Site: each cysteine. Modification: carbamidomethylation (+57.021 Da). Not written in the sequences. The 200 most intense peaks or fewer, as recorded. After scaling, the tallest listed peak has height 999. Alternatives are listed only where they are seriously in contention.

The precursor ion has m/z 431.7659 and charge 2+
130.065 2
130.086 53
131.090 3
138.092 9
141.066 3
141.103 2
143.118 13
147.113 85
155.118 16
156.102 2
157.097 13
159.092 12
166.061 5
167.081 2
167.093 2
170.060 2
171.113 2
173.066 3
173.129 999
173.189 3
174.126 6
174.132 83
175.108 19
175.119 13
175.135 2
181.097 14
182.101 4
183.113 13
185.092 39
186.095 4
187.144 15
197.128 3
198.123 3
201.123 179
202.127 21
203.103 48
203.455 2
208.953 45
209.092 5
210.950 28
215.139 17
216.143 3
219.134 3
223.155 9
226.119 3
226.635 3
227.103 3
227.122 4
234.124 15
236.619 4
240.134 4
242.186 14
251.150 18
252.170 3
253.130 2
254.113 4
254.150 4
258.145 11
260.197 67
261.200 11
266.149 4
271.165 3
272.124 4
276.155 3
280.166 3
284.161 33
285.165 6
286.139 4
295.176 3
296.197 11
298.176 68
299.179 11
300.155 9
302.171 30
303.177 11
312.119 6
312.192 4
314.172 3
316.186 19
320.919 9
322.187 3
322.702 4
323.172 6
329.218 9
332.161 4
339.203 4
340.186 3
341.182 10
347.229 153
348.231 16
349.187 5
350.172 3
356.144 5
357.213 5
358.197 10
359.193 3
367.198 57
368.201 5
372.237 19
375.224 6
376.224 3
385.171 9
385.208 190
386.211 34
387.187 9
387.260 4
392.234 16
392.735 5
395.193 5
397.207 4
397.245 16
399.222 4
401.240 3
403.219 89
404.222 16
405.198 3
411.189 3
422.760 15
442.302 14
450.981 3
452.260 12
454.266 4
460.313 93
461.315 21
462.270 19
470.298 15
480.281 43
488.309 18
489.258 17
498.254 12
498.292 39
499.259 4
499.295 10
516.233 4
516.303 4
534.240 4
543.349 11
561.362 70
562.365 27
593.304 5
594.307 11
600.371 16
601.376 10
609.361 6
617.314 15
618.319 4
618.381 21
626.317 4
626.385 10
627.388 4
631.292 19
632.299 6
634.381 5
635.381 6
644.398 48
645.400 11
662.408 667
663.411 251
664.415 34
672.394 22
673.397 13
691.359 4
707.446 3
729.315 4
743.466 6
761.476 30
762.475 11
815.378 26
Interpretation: TVTTLSIK
Match probability: 99%
Mods: none
Calculated monoisotopic mass: 861.5171 Da
Precursor mass error: +0.1 ppm
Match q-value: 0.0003
From protein: Titin (Ttn, A2ASS6)
Position in protein: 27237-27244
Residues whose order the peaks leave open: none
Peak annotations:
y1+	147.11
y2+	260.20
y3+	347.23
y4+	460.31
y5+	561.36
y6+	662.41
y7+	761.48
b2+	201.12
b3+	302.17
b4+	403.22
b5+	516.30
y1-NH3+	130.09
y2-H2O+	242.19
y3-H2O+	329.22
y4-H2O+	442.30
y5-H2O+	543.35
y6-H2O+	644.40
y6-H2O++	322.70
y7-H2O+	743.47
y7-H2O++	372.24
b2-H2O+	183.11
b3-H2O+	284.16
b4-H2O+	385.21
b5-H2O+	498.29
a2+	173.13
a4+	375.22
a5+	488.31
precursor-H2O++	422.76
int. TT-CO	175.11
int. TT-H2O	185.09
int. TL-CO	187.14
int. TL-H2O	197.13
int. TT	203.10
int. TL	215.14
int. TTL-H2O	298.18
int. TTL	316.19
y1-NH3+ 13C	131.09
a2+ 13C	174.13
a2+ 13C2	175.14
int. TT-H2O 13C	186.10
b2+ 13C	202.13
int. TL 13C	216.14
y2+ 13C	261.20
b3-H2O+ 13C	285.17
int. TTL-H2O 13C	299.18
b3+ 13C	303.18
y3+ 13C	348.23
a4+ 13C	376.22
b4-H2O+ 13C	386.21
b4+ 13C	404.22
y4+ 13C	461.32
b5-H2O+ 13C	499.30
y5+ 13C	562.37
y6-H2O+ 13C	645.40
y6+ 13C	663.41
y6+ 13C2	664.42
y7+ 13C	762.48

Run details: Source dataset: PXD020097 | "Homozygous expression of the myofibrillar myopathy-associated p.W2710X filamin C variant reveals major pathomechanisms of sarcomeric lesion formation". Organism: Mus musculus. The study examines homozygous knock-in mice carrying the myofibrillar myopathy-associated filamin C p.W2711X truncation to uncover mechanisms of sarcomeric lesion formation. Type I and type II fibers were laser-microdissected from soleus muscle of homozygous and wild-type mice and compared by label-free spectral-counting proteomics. Sample conditions: material: soleus muscle fiber sarcoplasm, laser-microdissected; extract: tryptic digest. Digested with trypsin. Measurements were performed with Q Exactive as the instrument.